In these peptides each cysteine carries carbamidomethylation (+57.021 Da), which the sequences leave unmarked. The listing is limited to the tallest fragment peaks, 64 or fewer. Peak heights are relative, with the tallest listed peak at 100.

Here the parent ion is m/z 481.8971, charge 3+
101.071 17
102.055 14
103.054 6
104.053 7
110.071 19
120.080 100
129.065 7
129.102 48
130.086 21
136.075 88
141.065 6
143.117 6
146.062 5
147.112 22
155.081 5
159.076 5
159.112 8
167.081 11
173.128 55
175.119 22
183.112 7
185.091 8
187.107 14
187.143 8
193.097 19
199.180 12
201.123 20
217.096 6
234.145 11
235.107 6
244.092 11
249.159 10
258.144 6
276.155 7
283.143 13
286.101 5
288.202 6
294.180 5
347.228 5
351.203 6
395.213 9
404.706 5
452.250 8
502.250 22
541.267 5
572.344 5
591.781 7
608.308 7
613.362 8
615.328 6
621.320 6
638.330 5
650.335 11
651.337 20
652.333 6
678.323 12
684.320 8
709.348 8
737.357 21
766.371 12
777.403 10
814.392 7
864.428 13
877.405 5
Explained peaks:
147.112 y1
294.180 y2
351.203 y3
452.250 y4
652.333 y6
709.348 y7
766.371 y8
201.123 b2
129.102 y1-H2O
130.086 y1-NH3
877.405 y9-NH3
183.112 b2-H2O
173.128 a2
101.071 immonium Q
102.055 immonium E
104.053 immonium M
120.080 immonium F
Candidate: SITTM[+15.9949]QGGAETGFK, 0.99
Modified residues: oxidation on M5; Chemical formula: C60H98N16O23S; Precursor mass error: -1.2 ppm; Bonds covered: 8 of 13; Protein: Actin-modulator (MEDL_13851, A0A8S3QXW2); Location: 145-158; Protein's organism: Mytilus edulis; Precursor neutral mass: 1442.669 Da

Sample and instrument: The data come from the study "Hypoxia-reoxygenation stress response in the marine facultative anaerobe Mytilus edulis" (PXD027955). The sample is from Mytilus edulis. Experimental condition: material: digestive gland mitochondria; extract: phosphoprotein enrichment; treatment: normoxic control. Digest: trypsin. Instrument used: Q Exactive.